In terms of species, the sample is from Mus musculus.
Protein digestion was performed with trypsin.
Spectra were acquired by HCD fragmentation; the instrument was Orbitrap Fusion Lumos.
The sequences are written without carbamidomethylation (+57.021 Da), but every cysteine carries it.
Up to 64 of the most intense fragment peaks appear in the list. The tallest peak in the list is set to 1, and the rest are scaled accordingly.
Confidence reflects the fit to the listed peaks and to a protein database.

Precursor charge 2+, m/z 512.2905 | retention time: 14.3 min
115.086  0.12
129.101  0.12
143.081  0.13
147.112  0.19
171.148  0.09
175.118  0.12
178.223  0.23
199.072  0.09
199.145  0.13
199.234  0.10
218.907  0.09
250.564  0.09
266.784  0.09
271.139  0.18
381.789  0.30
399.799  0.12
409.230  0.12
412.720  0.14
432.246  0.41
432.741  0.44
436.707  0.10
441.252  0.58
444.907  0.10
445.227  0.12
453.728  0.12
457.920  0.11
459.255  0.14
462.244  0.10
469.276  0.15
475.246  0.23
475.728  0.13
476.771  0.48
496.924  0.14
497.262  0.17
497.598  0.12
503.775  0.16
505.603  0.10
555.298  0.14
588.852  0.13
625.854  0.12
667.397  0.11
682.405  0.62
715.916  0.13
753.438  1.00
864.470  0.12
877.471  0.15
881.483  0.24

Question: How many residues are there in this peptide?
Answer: 11 residues long.

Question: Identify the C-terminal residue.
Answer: That is lysine (K).

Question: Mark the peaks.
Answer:
ion	m/z
y1 +K	147.11
y5	469.28
y7 +GR	682.41
y8 +A	753.44
y9 +Q	881.48
y9²⁺	441.25
y10²⁺ +A	476.77
b2 +AA	143.08
b3 +Q	271.14
b6 +AGR	555.30
b10	877.47
y1-H2O	129.10
y9-NH3	864.47
y9-NH3²⁺	432.74
a2	115.09
precursor-NH3²⁺	503.78

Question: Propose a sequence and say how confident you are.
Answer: AAQAGRPGPAK (99%)